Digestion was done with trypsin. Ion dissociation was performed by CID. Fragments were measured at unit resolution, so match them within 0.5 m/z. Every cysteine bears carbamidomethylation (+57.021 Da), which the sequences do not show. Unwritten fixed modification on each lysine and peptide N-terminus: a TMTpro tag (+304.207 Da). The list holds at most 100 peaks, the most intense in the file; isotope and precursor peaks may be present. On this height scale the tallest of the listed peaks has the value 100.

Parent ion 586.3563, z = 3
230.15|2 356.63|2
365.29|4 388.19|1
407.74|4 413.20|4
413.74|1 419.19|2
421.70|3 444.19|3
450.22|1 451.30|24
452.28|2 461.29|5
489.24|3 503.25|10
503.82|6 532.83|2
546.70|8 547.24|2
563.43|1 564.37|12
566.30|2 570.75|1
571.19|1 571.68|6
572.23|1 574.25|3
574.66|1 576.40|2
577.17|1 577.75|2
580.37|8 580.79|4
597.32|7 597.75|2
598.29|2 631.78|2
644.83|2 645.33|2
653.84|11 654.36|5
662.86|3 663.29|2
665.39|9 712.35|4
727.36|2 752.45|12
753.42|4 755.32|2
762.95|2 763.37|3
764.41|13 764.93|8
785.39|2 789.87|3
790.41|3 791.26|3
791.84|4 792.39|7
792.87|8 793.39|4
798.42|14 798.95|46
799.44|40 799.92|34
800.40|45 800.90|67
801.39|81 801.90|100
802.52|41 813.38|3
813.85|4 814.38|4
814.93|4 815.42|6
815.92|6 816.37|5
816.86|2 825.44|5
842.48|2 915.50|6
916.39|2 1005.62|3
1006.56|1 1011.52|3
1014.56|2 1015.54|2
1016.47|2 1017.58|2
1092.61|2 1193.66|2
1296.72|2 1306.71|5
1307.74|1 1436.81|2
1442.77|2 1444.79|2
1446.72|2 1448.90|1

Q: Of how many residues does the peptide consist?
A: The peptide is 10 residues long.

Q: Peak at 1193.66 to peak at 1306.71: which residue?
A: Spacing 113.05 -> leucine or isoleucine (L/I), residue mass 113.08.

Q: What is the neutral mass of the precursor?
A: It comes to 1756.047 Da, via (m/z − 1.00728) × 3.

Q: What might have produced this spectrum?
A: RPGNIYSTLK, very high, 99%

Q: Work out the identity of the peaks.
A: 365.29 b4 2+, 421.70 b5 2+, 451.30 y1, 452.28 y1 isotope, 461.29 b1, 503.25 b6 2+, 546.70 b7 2+, 564.37 y2, 653.84 b9 2+, 665.39 y3, 712.35 b4-NH3, 752.45 y4, 753.42 y4 isotope, 915.50 y5, 916.39 y5 isotope, 1005.62 b6, 1006.56 b6 isotope, 1193.66 b8, 1306.71 b9, 1307.74 b9 isotope

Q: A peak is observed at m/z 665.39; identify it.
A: The ion at m/z 665.39 is y3, corresponding to the last 3 residues (TLK), charge 1+.

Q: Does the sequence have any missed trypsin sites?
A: It has none.

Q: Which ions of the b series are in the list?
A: b1, b4, b5, b6, b7, b8 and b9.